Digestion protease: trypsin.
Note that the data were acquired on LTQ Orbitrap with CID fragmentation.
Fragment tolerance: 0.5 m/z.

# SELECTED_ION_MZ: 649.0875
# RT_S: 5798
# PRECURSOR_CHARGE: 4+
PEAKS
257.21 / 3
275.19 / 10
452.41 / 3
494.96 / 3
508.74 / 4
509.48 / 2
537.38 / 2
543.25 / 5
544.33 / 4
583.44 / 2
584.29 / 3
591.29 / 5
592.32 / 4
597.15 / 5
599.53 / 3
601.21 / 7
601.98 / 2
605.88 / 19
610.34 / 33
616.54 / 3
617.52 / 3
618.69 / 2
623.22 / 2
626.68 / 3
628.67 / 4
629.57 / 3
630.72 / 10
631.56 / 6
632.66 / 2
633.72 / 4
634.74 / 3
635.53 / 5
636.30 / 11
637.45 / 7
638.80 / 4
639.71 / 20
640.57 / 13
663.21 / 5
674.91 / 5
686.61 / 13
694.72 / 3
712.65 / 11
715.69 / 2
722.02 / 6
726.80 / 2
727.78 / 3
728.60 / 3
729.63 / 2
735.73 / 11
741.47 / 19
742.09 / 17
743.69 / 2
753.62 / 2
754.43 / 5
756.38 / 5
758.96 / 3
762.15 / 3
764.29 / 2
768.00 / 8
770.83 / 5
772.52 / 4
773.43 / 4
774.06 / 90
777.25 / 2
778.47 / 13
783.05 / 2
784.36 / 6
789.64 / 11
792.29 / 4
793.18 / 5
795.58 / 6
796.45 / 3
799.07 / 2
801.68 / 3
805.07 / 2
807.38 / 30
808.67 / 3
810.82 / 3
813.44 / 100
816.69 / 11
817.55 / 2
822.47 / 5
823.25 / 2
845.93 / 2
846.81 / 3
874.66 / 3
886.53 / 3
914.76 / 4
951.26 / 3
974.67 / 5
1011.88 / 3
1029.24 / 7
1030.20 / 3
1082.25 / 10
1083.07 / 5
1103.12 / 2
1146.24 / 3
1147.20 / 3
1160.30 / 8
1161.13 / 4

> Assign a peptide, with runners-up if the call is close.
GVSQSLGHHIANDAIRDWVFDKK - very high

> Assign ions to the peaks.
813.44 (y21^3); 774.06 (b21^3); 610.34 (y15^3); 639.71 (y10^2); 741.47 (y19^3); 742.09 (b15-H2O^2); 686.61 (b19^3); 789.64 (y13^2); 712.65 (y18^3); 816.69 (b22^3); 636.30 (y5); 275.19 (y2); 1160.30 (b21^2); 822.47 (y6); 537.38 (y4)